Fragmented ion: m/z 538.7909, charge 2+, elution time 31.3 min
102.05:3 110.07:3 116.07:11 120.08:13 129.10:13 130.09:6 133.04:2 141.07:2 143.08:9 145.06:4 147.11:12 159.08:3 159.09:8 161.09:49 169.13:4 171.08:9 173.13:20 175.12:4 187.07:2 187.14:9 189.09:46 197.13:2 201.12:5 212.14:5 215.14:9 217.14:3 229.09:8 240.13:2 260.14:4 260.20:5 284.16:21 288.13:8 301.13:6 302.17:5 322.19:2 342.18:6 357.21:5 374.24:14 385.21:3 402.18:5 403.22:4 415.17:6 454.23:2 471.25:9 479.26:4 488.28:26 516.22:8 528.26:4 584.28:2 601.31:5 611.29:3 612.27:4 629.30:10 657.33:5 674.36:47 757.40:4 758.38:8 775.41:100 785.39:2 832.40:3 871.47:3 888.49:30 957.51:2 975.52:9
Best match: TSITWNNLK
Match confidence: secure, 99%
PTMs: none | Error: +1.0 ppm | Explained intensity: 84% | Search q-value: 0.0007 | Neutral mass: 1075.567 Da | Specificity: one end was not made by the enzyme | Order taken from the database: none
Identified fragments: 129.10 (y1-H2O), 130.09 (y1-NH3), 147.11 (y1), 159.09 (W immonium), 161.09 (a2), 171.08 (b2-H2O), 173.13 (internal SI-CO), 187.14 (internal IT-CO), 189.09 (b2), 197.13 (internal IT-H2O), 201.12 (internal SI), 215.14 (internal IT), 229.09 (internal NN), 260.14 (internal TW-CO), 260.20 (y2), 284.16 (b3-H2O), 288.13 (internal TW), 301.13 (internal WN), 302.17 (b3), 342.18 (internal NNL), 357.21 (y3-NH3), 374.24 (y3), 385.21 (b4-H2O), 402.18 (internal TWN), 403.22 (b4), 415.17 (internal WNN), 471.25 (y4-NH3), 479.26 (y8-H2O++), 488.28 (y4), 516.22 (internal TWNN), 528.26 (internal WNNL), 657.33 (y5-NH3), 674.36 (y5), 757.40 (y6-H2O), 758.38 (y6-NH3), 775.41 (y6), 871.47 (y7-NH3), 888.49 (y7), 957.51 (y8-H2O), 975.52 (y8)

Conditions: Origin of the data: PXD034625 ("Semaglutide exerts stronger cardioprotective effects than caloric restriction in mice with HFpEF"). Sample from Mus musculus. Conditions of this sample: material: blood plasma. Enzymatic digestion was performed using trypsin. Peptide fragmentation: HCD.